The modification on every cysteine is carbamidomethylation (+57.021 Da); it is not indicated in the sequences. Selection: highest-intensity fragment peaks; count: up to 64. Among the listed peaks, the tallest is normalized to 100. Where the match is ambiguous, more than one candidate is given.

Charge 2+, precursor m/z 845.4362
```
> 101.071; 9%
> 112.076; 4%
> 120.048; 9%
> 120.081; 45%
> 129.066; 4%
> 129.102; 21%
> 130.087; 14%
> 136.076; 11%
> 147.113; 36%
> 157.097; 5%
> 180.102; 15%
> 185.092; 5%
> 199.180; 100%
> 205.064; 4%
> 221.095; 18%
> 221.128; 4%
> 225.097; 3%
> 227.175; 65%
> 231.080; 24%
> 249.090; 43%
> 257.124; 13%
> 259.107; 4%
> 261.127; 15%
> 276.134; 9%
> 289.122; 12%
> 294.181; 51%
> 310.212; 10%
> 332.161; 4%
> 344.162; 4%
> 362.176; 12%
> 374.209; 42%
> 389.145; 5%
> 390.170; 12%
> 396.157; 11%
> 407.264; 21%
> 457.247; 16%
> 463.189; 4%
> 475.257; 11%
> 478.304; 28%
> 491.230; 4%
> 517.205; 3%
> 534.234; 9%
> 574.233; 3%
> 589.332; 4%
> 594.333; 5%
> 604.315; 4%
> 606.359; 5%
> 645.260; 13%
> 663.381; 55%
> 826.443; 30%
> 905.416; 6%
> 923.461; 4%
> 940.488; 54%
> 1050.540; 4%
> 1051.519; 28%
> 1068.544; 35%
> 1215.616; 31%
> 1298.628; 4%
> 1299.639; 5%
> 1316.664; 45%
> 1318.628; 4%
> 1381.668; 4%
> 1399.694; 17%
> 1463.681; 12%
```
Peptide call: LIM[Oxidation]TFQNYGQALFK
Estimated probability: 0.99
Other contenders: none found
Error: -1.0 ppm; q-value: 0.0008; Source protein: Extracellular serine/threonine protein kinase FAM20C (FAM20C, Q8IXL6); Residues: 272-285; Organism: Homo sapiens; Neutral mass: 1688.858 Da; Stretches of unproven order: none
Labelled peaks:
mz,ion
147.113,y1+
294.181,y2+
407.264,y3+
478.304,y4+
606.359,y5+
663.381,y6+
826.443,y7+
940.488,y8+
1068.544,y9+
1215.616,y10+
1316.664,y11+
227.175,b2+
374.209,b3+
475.257,b4+
129.102,y1-H2O+
130.087,y1-NH3+
589.332,y5-NH3+
923.461,y8-NH3+
1051.519,y9-NH3+
1299.639,y11-NH3+
1399.694,y12-CH4SO+
310.212,b3-CH4SO+
457.247,b4-H2O+
604.315,b5-H2O+
199.180,a2+
221.095,internal M[Oxidation]T-CO
231.080,internal M[Oxidation]T-H2O
249.090,internal M[Oxidation]T
257.124,internal GQA
261.127,internal IM[Oxidation]
276.134,internal FQ
344.162,internal IM[Oxidation]T-H2O
362.176,internal IM[Oxidation]T
396.157,internal M[Oxidation]TF
101.071,Q immonium
120.081,F immonium
136.076,Y immonium

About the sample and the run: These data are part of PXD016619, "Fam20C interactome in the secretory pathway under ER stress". Species sampled: Homo sapiens. Experimental condition: strain: HepG2; material: cells; genotype: FLAG-tagged Fam20C overexpression; extract: anti-FLAG immunoprecipitation, in-gel digest. The protease here was trypsin. Peptides were fragmented with HCD and the spectra were recorded on Q Exactive.